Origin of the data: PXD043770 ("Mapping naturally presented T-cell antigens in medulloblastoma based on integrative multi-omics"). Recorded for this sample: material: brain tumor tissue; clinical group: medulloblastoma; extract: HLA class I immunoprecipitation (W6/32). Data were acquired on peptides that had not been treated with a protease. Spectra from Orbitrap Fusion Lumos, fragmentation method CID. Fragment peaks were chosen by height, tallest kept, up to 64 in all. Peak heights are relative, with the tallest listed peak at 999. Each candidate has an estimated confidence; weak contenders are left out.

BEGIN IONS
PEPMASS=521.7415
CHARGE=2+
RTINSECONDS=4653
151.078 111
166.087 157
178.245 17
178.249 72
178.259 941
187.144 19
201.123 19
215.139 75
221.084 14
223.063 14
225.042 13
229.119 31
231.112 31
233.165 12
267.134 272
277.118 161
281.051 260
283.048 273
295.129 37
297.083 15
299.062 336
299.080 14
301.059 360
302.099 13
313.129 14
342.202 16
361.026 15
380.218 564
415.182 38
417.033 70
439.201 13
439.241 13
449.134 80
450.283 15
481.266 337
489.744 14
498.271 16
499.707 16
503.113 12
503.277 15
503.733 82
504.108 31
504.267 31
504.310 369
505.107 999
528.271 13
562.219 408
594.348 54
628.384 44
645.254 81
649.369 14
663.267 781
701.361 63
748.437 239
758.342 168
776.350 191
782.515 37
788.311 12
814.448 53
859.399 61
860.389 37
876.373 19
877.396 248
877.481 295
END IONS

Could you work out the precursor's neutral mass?
1041.468 Da, where the mass equals 2 times (m/z − 1.00728).

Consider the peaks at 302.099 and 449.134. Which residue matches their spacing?
Gap 147.035: methionine (M) with oxidation, residue mass 147.035.

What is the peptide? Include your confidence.
  DDAM[+15.9949]LTITF [99%]

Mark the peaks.
663.267	b6
380.218	y3
562.219	b5
481.266	y4
267.134	y2
877.396	b8
776.350	b7
758.342	b7-H2O
166.087	y1
645.254	b6-H2O
449.134	b4
594.348	y5
489.744	prec-CH4SO(2+)
302.099	b3
Another precursor seems to contribute: DLIGHIVEF, charge 2, m/z 521.78; its peaks: b2 229.119, y2 295.129, b3 342.202, b6 649.369, y6 701.361, b7 748.437, y7 814.448, b8 877.481